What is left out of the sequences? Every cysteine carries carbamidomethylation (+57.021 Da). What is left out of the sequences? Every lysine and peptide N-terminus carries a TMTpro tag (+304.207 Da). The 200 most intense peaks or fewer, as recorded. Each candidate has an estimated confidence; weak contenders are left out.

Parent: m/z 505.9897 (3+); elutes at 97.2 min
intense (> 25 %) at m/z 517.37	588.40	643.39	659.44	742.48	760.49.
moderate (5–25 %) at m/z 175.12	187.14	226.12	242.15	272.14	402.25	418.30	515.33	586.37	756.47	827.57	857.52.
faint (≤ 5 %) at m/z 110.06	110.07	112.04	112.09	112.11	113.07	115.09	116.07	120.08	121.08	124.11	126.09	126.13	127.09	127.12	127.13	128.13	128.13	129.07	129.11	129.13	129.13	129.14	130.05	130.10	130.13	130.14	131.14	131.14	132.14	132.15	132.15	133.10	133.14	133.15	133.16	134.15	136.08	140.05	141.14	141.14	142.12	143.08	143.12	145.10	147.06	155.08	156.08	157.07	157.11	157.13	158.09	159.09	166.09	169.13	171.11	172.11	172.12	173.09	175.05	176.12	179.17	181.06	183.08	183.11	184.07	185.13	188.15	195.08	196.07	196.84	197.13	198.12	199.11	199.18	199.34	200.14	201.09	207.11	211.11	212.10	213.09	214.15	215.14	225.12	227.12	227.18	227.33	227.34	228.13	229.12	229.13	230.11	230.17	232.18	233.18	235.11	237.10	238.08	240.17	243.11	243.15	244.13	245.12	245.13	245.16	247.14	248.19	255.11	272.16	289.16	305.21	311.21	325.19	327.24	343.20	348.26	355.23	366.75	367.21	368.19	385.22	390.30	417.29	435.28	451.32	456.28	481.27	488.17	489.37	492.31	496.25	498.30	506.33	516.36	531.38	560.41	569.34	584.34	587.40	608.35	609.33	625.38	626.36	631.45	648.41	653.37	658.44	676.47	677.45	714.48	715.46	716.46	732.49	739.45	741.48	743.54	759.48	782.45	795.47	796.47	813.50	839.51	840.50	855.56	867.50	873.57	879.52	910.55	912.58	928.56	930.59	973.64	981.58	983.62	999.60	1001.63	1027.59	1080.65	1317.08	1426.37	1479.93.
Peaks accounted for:
  175.12 y1
  289.16 y2
  402.25 y3
  515.33 y4
  586.37 y5
  643.39 y6
  756.47 y7
  857.52 y8
  928.56 y9
  999.60 y10
  418.30 b1
  517.37 b2
  588.40 b3
  659.44 b4
  760.49 b5
  873.57 b6
  930.59 b7
  1001.63 b8
  157.11 y1-H2O
  158.09 y1-NH3
  272.14 y2-NH3
  385.22 y3-NH3
  498.30 y4-NH3
  569.34 y5-NH3
  626.36 y6-NH3
  739.45 y7-NH3
  839.51 y8-H2O
  840.50 y8-NH3
  910.55 y9-H2O
  981.58 y10-H2O
  1080.65 y11-H2O
  742.48 b5-H2O
  855.56 b6-H2O
  912.58 b7-H2O
  983.62 b8-H2O
  390.30 a1
  489.37 a2
  560.41 a3
  631.45 a4
  732.49 a5
  973.64 a8
  115.09 int. AA-CO
  129.07 int. GA
  143.08 int. AA
  143.12 int. VA-CO
  145.10 int. AT-CO
  155.08 int. AT-H2O
  157.13 int. AI-CO
  171.11 int. VA
  173.09 int. AT
  185.13 int. AI
  187.14 int. TL-CO
  197.13 int. TL-H2O
  199.18 int. IL-CO
  200.14 int. LN-CO
  215.14 int. TL
  226.12 int. AAT-H2O
  227.18 int. IL
  228.13 int. LN
  242.15 int. VAA
  244.13 int. AAT
  272.16 int. TLG
  343.20 int. VAAT
  355.23 int. LGAI
  112.09 imm R-NH3
  129.11 imm R
  305.21 whole tag
  126.13 tag reporter
  127.12 tag reporter
  127.13 tag reporter
  128.13 tag reporter
  128.13 tag reporter
  129.13 tag reporter
  129.13 tag reporter
  129.14 tag reporter
  130.13 tag reporter
  130.14 tag reporter
  131.14 tag reporter
  131.14 tag reporter
  132.14 tag reporter
  132.15 tag reporter
  132.15 tag reporter
  133.14 tag reporter
  133.15 tag reporter
  133.16 tag reporter
  134.15 tag reporter
  156.08 int. AT-H2O iso1
  172.12 int. VA iso1
  176.12 y1 iso1
  188.15 int. TL-CO iso1
  227.12 int. AAT-H2O iso1
  243.15 int. VAA iso1
  245.13 int. AAT iso1
Rank 1: LVAATLGAILNR
How sure: 0.99
Modified residues: only the fixed ones; Error: +0.2 ppm; Bond coverage: 11 of 11; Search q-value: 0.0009; From protein: Hexokinase-1 (Hk1, P05708); Organism: Rattus norvegicus; Measured neutral mass: 1514.947 Da; Cleavage: one end was not made by the enzyme; Residues the ladder does not order: none

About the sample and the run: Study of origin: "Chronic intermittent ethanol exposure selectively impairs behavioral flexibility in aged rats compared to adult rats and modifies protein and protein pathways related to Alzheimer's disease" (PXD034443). The specimen is from Rattus norvegicus. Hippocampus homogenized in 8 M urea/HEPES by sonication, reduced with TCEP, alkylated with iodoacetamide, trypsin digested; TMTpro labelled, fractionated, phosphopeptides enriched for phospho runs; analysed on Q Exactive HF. Recorded for this sample: material: hippocampus; time: young adult (8 weeks old at start); tmt mix: ethanol gavage and water gavage rats; fraction: 15. The protease used was trypsin. Data were collected on Q Exactive HF.